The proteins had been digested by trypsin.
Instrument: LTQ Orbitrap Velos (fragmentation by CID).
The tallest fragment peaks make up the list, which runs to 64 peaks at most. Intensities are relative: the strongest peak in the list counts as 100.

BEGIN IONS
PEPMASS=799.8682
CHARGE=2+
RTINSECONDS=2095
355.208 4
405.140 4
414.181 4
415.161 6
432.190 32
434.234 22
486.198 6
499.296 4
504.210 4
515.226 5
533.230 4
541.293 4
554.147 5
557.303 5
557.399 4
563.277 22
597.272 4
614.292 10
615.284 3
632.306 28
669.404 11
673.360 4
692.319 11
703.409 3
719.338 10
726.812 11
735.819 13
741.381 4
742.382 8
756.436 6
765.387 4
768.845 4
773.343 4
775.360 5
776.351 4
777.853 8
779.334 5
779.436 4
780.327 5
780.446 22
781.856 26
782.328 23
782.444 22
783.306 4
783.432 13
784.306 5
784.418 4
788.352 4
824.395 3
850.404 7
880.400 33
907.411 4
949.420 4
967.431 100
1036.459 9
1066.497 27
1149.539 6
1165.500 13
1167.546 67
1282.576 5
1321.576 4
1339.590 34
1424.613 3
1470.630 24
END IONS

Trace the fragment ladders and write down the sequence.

The uncharged mass of the precursor at m/z 799.8682 (2+) is 1597.722 Da.

y ions: C-terminus first, starting mass water plus a proton (19.018):
y? 434.234: +415.216 = an open gap
y? 563.277: +129.043 = a gap consistent with E
y? 692.319: +129.042 = E
y? 880.400: +188.081 = maybe G + M, or S + T; order not shown
y? 967.431: +87.031 = S
y? 1066.497: +99.066 = V
y? 1167.546: +101.049 = T
y? 1282.576: +115.030 = a gap consistent with D
y? 1339.590: +57.014 = G
y? 1470.630: +131.040 = M
Gap from the last y ion to MH+: 128.10 = K

b-ion ladder, read starting at the N-terminus, from a single proton (1.007):
b? 432.190: +431.183 = an open gap
b? 632.306: +200.116 = maybe L/I + S, or T + V; order not shown
b? 719.338: +87.032 = S
b? 907.411: +188.073 = maybe G + M, or S + T; order not shown
b? 1036.459: +129.048 = E
b? 1165.500: +129.041 = a gap consistent with E
b? 1424.613: +259.113 = maybe C + R, or M + Q; order not shown
What is left from the last b ion to MH+ less water: 156.11 = R

From these steps alone: KMG[115.030]TVS[188.073]E[129.041][259.113]R.

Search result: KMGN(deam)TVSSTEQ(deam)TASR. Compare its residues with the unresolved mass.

115.030: N(deam), 115.027 by calculation
188.073: ST, 188.080 by calculation
129.041: Q(deam), 129.043 by calculation
259.113: TAS, 259.117 by calculation
Its calculated mass is 1597.725 Da, and the precursor gives 1597.722.

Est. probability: 0.99
Fragment annotation:
| m/z | ion |
|---|---|
| 405.14 | int(MGN(deam)T) |
| 414.18 | b4-H2O |
| 415.16 | b4-NH3 |
| 432.19 | b4 |
| 434.23 | y4 |
| 515.23 | b5-H2O |
| 563.28 | y5 |
| 614.29 | b6-H2O |
| 615.28 | b6-NH3 |
| 632.31 | b6 |
| 692.32 | y6 |
| 719.34 | b7 |
| 726.81 | y14-H2O^2 |
| 735.82 | y14^2 |
| 775.36 | y7-H2O |
| 788.35 | b8-H2O |
| 880.40 | y8 |
| 907.41 | b9 |
| 949.42 | y9-H2O |
| 967.43 | y9 |
| 1036.46 | b10 |
| 1066.50 | y10 |
| 1149.54 | y11-H2O |
| 1165.50 | b11 |
| 1167.55 | y11 |
| 1282.58 | y12 |
| 1321.58 | y13-H2O |
| 1339.59 | y13 |
| 1424.61 | b14 |
| 1470.63 | y14 |